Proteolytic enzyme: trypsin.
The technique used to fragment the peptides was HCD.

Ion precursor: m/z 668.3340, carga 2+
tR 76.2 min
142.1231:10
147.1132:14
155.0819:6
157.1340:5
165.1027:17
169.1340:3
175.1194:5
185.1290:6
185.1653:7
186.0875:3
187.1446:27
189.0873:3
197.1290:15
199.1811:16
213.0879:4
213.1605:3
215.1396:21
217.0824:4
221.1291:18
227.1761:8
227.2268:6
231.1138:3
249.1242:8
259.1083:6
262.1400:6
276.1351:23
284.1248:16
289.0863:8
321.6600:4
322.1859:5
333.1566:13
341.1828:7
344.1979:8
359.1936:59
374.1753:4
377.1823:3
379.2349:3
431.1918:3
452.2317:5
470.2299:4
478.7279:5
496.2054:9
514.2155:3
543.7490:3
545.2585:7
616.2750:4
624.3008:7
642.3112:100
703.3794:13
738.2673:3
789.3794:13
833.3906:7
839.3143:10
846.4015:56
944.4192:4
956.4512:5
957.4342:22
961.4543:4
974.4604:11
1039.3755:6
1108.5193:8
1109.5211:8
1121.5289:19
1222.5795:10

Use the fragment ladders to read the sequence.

At charge 2+, a precursor m/z of 668.3340 gives a neutral mass of 1334.653 Da.

Series: y; read from: C-terminus; start: water plus a proton (19.018):
y1 147.1132: +128.0954 = K
y2 262.1400: +115.0268 = D
y3 359.1936: +97.0536 = P
y(n) 545.2585: +186.0649 = a gap that fits W, or A + D, or E + G (order open)
y(n) 642.3112: +97.0527 = P
y(n) 789.3794: +147.0682 = F
y(n) 846.4015: +57.0221 = G
y(n) 974.4604: +128.0589 = Q
y(n) 1121.5289: +147.0685 = F
y(n) 1222.5795: +101.0506 = T
Remaining mass between the last y ion and MH+: 113.08 = L/I

That gives LTFQGFP[gap 186.0649]PDK; these steps do not settle the rest. Leu and Ile weigh the same, so both are written L.

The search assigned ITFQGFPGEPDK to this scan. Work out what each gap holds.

186.0649: GE, 186.064 by calculation
The peptide's calculated mass is 1334.651 Da.

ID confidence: 0.99
Assignments: y6+ = 642.31 | y3+ = 359.19 | y8+ = 846.40 | a2+ = 187.14 | int FQ = 276.14 | y9-NH3+ = 957.43 | b2+ = 215.14 | y10+ = 1121.53 | int TF-CO = 221.13 | int PGE = 284.12 | b2-H2O+ = 197.13 | y1+ = 147.11 | int FQG = 333.16 | y7+ = 789.38 | y9+ = 974.46 | y11+ = 1222.58 | int PGEPD = 496.21 | b3-H2O+ = 344.20 | int TF = 249.12 | y6-H2O+ = 624.30 | y5+ = 545.26 | y3-H2O+ = 341.18 | int PG = 155.08 | y2+ = 262.14 | y9-H2O+ = 956.45 | y9-H2O++ = 478.73 | y4-H2O+ = 470.23 | int PD = 213.09 | y6++ = 321.66 | int FPGE = 431.19 | int TFQ = 377.18 | int QG = 186.09 | int TF-H2O = 231.11